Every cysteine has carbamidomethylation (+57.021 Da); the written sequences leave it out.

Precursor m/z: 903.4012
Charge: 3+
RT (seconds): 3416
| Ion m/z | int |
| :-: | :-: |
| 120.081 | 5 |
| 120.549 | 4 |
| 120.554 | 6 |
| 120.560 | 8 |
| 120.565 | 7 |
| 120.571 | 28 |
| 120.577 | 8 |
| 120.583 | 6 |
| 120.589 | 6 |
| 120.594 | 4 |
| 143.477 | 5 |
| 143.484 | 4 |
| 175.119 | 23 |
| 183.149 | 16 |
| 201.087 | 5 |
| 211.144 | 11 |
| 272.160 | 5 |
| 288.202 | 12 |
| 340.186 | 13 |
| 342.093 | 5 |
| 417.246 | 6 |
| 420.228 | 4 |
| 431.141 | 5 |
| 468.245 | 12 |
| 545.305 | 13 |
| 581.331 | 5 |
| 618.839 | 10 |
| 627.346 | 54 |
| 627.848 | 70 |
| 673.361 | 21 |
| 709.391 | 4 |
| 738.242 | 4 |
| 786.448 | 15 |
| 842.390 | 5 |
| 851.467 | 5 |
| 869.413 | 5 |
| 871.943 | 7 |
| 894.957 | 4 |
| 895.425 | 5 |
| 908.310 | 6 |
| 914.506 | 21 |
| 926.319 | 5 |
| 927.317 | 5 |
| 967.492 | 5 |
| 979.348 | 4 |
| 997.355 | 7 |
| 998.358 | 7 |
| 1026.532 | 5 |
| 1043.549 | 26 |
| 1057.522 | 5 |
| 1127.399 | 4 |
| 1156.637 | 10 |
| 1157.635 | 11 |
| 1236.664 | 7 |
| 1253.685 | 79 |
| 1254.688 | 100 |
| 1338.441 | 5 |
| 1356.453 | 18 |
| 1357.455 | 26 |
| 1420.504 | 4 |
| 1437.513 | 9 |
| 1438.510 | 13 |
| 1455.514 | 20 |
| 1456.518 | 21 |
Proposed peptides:
1) M[+15.9949]W[+15.9949]SGEDSTAEDDVPLEQIQQEIR, medium
Observed mass: 2707.182 Da
Ion assignments:
y1: 175.119
int(PL-CO): 183.149
int(AE): 201.087
int(PL): 211.144
y2: 288.202
int(PLE): 340.186
y3: 417.246
int(AEDD): 431.141
int(PLEQ): 468.245
y4: 545.305
int(PLEQI): 581.331
y10-NH3++: 618.839
y10++: 627.346
y10++ isotope: 627.848
y5: 673.361
int(PLEQIQ): 709.391
b6: 738.242
y6: 786.448
b8-H2O: 908.310
y7: 914.506
b8: 926.319
b8 isotope: 927.317
b9-H2O: 979.348
b9: 997.355
b9 isotope: 998.358
y8: 1043.549
y9: 1156.637
y9 isotope: 1157.635
y10-NH3: 1236.664
y10: 1253.685
y10 isotope: 1254.688
b12-H2O: 1338.441
b12: 1356.453
b12 isotope: 1357.455
b13-H2O: 1437.513
b13-H2O isotope: 1438.510
b13: 1455.514
b13 isotope: 1456.518

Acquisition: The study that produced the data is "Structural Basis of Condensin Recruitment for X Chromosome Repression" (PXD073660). Sample origin: Caenorhabditis elegans. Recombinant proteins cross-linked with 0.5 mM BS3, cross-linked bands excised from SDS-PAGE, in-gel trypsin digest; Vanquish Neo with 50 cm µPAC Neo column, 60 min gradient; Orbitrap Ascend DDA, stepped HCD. Conditions of this sample: treatment: BS3 cross-linking; dose: 0.5 mM BS3; extract: in-gel trypsin digest of cross-linked bands. The protease here was trypsin. The spectra were recorded on Orbitrap Ascend.